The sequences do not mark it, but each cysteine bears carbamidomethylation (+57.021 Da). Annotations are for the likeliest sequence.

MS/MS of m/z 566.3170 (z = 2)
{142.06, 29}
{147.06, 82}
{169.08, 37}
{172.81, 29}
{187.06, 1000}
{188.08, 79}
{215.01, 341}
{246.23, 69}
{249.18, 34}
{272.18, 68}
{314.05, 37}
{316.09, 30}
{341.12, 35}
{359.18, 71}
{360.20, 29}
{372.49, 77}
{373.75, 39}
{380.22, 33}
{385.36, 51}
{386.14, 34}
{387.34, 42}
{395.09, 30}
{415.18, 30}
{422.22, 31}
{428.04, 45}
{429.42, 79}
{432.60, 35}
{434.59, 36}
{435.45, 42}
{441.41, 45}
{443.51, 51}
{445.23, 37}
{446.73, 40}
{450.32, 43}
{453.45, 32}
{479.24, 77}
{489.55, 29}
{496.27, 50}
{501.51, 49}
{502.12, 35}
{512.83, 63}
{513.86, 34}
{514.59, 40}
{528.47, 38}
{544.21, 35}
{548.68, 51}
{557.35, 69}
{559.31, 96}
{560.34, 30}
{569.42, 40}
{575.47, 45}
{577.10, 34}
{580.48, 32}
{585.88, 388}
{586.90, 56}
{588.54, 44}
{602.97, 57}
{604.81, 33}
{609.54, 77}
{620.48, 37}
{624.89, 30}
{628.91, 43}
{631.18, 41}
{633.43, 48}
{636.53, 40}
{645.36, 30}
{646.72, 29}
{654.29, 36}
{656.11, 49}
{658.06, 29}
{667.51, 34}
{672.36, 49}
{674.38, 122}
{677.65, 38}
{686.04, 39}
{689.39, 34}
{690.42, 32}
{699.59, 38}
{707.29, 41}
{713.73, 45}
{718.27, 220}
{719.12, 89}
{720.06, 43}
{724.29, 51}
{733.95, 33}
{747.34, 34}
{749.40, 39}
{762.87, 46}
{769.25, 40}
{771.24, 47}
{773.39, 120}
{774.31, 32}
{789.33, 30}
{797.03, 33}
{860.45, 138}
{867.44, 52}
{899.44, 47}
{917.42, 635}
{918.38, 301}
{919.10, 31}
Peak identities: 187.06 is a2 | 917.42 is y9 | 215.01 is b2 | 918.38 is y9 13C | 860.45 is y8 | 674.38 is y6 | 773.39 is y7 | 559.31 is y5 | 147.06 is y1 | 899.44 is y9-H2O | 774.31 is y7 13C | 560.34 is y5 13C
Suggested sequence: DVGSVDSLIVK (firm)
Modifications: none
Calculated mass: 1130.6183 Da
Mass error: +1.0 ppm
Backbone bonds with an ion: 6 of 10
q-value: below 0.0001
From protein: Alanine racemase domain protein (HMPREF0389_00465, D6GSA8)
Residues: 304-314
Organism: Filifactor alocis
Measured neutral mass: 1130.619 Da

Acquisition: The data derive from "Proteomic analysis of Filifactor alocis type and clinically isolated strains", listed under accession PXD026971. This one is from Filifactor alocis. Sample details: material: cells; medium: fastidious anaerobe agar; time: 3 days; extract: tryptic digest (PreOmics iST). The enzyme used for digestion was trypsin. These are HCD spectra acquired on Orbitrap Fusion. Fragment m/z values are accurate only to about 0.5.